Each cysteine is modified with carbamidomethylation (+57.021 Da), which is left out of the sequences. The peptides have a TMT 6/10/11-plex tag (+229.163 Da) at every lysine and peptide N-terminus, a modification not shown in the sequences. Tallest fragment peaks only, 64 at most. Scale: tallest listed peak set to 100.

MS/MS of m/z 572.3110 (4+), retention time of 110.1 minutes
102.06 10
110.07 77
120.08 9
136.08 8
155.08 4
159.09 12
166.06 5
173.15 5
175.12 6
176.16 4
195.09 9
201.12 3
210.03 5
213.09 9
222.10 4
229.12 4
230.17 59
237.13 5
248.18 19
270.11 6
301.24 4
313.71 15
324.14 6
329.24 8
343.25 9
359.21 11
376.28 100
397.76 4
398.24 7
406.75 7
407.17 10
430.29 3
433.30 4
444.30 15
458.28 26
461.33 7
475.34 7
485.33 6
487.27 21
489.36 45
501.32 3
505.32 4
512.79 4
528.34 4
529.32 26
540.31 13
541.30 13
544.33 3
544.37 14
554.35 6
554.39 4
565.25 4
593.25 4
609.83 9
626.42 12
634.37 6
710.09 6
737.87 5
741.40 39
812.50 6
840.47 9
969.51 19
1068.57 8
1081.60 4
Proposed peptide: VEAPDVEVHGPDWHLK
Match probability: 99%
Could also be: none close
Molecular formula: C99[13C]8H162N24[15N]2O29; Calculated mass: 2285.2210 Da; Error: -2.7 ppm; Share of listed intensity explained: 73%; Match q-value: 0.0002; From protein: AHNAK nucleoprotein (Ahnak, E9Q616); Residues: 1613-1628; Taxon: Mus musculus; Observed mass: 2285.215 Da
Peaks accounted for:
ion	m/z
imm E	102.06
imm H	110.07
internal GP	155.08
imm W	159.09
internal HG	195.09
internal VE-CO	201.12
internal PD	213.09
internal VE	229.12
intact tag	230.17
internal VH	237.13
internal GPD	270.11
a1	301.24
y3++	313.71
internal WH	324.14
b1	329.24
y1	376.28
y4-NH3++	398.24
y4++	406.75
internal HGPD	407.17
a2	430.29
b2	458.28
y2	489.36
a3	501.32
y6++	512.79
b3	529.32
y7++	541.30
y8++	609.83
y3	626.42
b12++	737.87
b5	741.40
y4	812.50
b6	840.47
b7	969.51
b8	1068.57
y7	1081.60

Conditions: The specimen is from Mus musculus. Sample details: material: primary lung fibroblasts; tmt channels: control, hypoosmotic, hyperosmotic, low temperature, high temperature (duplicates) mixed in one run. The protease used was trypsin. The peptide ions were fragmented by HCD; the mass spectrometer was Q Exactive.